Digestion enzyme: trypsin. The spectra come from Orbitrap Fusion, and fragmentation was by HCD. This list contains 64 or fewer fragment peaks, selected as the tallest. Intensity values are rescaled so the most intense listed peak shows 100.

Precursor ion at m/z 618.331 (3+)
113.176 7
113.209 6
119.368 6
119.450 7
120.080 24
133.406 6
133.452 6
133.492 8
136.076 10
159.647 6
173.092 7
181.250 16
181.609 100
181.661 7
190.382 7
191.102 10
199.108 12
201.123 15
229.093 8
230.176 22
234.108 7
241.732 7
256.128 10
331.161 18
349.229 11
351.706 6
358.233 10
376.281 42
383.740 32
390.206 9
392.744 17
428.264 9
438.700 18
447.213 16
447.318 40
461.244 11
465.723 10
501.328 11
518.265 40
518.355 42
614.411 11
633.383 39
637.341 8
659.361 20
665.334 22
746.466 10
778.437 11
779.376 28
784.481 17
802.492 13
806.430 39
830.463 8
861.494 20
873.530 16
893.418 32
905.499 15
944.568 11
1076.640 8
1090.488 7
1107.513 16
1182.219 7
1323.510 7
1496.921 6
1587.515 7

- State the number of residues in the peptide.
  It contains 13 residues.

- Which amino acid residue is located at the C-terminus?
  Lysine (K)

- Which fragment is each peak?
    376.281 y1 +K(tmt)
  447.318 y2 +A
  518.355 y3 +A
  633.383 y4 +D
  746.466 y5 +L
  861.494 y6 +D
  390.206 b1 +(tmt)-C(cam)
  461.244 b2 +A
  518.265 b3 +G
  665.334 b4 +F
  779.376 b5 +N
  893.418 b6 +N
  1107.513 b8 +VD
  501.328 y3-17
  659.361 y10-18(2+)
  1090.488 b8-17
  637.341 a4
  120.080 imm F

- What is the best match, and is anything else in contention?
  (tmt)-C(cam)AGFNNVDLDAAK(tmt)
Reliability: 99%

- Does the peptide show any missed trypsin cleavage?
  Zero.

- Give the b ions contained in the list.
  b1, b2, b3, b4, b5, b6 and b8.

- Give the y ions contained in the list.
  y1, y2, y3, y4, y5 and y6.

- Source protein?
  D-lactate dehydrogenase (ldhA, P52643), residues 76 to 88.